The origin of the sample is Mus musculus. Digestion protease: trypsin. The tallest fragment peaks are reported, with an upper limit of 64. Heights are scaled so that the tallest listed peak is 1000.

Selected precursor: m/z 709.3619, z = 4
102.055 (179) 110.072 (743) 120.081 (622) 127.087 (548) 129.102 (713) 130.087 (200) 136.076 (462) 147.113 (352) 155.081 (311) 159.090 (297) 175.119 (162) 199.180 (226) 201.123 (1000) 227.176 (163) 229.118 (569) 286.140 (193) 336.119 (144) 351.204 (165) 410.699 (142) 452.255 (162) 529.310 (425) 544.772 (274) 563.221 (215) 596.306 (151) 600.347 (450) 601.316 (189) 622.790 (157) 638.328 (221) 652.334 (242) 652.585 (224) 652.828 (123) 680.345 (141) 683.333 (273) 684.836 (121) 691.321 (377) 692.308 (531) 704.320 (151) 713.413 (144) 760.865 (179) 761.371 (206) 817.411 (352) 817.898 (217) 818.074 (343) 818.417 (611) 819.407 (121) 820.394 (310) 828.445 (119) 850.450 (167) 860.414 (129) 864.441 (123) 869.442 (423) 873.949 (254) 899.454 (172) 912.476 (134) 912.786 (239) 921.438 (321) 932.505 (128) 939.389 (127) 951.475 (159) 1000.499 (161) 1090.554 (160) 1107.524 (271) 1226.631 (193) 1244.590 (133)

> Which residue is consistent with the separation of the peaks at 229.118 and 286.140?
The gap comes to 57.022. The residue that fits is glycine (G), residue mass 57.021.

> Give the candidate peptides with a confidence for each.
VEGPPDKEVHLILYHWTHSFSSQK
Confidence: confident
Other possibilities: nothing close

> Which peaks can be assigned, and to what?
102.055 immonium E; 110.072 immonium H; 120.081 immonium F; 127.087 int. GP-CO; 129.102 y1-H2O; 130.087 y1-NH3; 136.076 immonium Y; 147.113 y1; 155.081 int. GP; 159.090 immonium W; 199.180 int. LI-CO; 201.123 a2; 227.176 int. LI; 229.118 b2; 286.140 b3; 410.699 y7 2+; 544.772 b10 2+; 596.306 y5; 601.316 b11 2+; 622.790 y10 2+; 652.334 y22 4+; 652.585 y22 4+ 13C; 683.333 y6; 704.320 y11 2+; 760.865 y12 2+; 761.371 y12 2+ 13C; 817.411 y13 2+; 818.074 y20 3+; 820.394 y7; 850.450 y21 3+; 869.442 y22 3+; 873.949 y14 2+; 921.438 y8; 951.475 b9; 1107.524 y9; 1226.631 y20 2+; 1244.590 y10